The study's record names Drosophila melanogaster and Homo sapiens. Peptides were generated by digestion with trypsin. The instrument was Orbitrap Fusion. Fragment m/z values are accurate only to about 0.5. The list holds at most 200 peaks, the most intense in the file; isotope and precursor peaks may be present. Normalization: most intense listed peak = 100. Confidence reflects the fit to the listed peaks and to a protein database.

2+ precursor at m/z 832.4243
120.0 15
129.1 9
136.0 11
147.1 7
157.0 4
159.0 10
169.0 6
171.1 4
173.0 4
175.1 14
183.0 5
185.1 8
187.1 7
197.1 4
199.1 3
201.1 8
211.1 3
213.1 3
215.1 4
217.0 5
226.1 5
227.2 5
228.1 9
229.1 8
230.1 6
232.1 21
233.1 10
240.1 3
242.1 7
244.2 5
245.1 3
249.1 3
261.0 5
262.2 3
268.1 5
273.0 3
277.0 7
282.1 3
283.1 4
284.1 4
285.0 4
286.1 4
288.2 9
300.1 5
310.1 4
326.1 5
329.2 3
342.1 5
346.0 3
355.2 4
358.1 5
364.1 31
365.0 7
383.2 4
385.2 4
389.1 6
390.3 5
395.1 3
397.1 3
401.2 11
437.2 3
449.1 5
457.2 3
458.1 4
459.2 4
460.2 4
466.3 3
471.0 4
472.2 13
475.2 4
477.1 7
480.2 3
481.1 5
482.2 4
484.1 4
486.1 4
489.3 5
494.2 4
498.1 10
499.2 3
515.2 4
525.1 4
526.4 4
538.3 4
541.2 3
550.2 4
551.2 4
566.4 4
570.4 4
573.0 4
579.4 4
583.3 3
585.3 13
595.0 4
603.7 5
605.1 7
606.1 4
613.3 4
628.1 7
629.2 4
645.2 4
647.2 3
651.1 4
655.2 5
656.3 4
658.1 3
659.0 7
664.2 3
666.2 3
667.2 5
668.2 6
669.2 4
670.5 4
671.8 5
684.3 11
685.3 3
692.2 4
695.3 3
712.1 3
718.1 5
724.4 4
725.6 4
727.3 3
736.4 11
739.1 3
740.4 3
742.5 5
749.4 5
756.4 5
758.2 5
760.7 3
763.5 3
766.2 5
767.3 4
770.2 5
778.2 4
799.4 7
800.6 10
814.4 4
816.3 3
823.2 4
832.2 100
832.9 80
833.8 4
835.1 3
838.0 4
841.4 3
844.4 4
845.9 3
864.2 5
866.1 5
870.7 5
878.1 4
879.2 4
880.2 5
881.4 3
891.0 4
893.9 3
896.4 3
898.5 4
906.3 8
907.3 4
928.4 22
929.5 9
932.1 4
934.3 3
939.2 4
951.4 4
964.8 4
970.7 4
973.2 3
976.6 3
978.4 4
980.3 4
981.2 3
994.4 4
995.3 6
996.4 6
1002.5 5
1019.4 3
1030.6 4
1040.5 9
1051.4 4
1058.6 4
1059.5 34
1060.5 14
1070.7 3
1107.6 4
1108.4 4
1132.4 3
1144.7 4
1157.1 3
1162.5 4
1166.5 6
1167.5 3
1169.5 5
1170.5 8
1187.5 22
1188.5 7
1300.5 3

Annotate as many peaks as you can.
{"175.1": "y1+ +R", "288.2": "y2+ +I", "401.2": "y3+ +L", "472.2": "y4+ +A", "585.3": "y5+ +L", "684.3": "y6+ +V", "799.4": "y7+ +D", "928.4": "y8+ +E", "1059.5": "y9+ +M", "1187.5": "y10+ +Q", "217.0": "b2+ +SE", "364.1": "b3+ +M[+15.9949]", "477.1": "b4+ +I", "736.4": "b6+ +QM", "980.3": "b8+ +ED", "157.0": "y1-H2O+", "383.2": "y3-H2O+", "449.1": "a4+", "365.0": "b3+ isotope", "685.3": "y6+ isotope", "929.5": "y8+ isotope", "1060.5": "y9+ isotope", "1188.5": "y10+ isotope"}

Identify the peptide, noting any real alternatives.
- SEM[+15.9949]IQMEDVLALIR	secure

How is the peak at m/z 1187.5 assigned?
The ion observed at m/z 1187.5 is y10+. It represents the last 10 residues (QMEDVLALIR), charge 1+.